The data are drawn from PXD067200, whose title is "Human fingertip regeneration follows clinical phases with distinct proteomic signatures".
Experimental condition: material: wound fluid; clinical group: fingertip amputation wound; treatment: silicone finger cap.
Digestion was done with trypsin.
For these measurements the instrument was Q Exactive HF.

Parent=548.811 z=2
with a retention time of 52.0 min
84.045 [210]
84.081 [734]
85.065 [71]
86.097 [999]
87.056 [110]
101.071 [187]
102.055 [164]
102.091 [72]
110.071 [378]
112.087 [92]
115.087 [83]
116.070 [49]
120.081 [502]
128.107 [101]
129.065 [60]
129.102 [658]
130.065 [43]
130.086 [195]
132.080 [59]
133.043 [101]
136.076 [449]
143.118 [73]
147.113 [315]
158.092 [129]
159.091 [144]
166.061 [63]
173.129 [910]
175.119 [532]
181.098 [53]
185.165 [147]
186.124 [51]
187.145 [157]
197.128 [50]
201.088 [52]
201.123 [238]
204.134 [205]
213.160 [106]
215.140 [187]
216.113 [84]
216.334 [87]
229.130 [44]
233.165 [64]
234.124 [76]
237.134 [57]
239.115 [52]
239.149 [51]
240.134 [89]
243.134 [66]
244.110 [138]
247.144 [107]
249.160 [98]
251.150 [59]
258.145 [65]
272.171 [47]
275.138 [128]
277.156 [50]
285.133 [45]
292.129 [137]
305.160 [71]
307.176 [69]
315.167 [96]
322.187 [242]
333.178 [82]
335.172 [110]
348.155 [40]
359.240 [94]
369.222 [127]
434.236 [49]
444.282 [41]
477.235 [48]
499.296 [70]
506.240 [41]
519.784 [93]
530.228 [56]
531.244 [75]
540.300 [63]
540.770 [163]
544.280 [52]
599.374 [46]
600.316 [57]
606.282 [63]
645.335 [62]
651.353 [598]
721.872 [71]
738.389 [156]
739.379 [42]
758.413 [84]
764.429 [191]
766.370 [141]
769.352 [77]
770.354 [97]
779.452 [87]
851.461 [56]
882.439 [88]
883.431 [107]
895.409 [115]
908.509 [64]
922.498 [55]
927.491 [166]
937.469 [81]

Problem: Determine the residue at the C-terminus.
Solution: R, arginine.

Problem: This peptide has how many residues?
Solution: The peptide has 11 residues.

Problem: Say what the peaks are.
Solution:
ion	m/z
y1	175.12
y3	359.24
y5++	272.17
b3	240.13
b7	651.35
b8	738.39
b9	851.46
b10	922.50
y1-NH3	158.09
y2-NH3	229.13
p-NH3++	540.30
imm. L/I	86.10
imm. R-NH3	112.09

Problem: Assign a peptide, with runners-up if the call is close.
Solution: PAATRGPSLAR (0.90)

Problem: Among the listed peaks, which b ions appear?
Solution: b3, b7, b8, b9 and b10.

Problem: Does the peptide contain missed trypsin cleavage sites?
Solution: 1 found, after R5.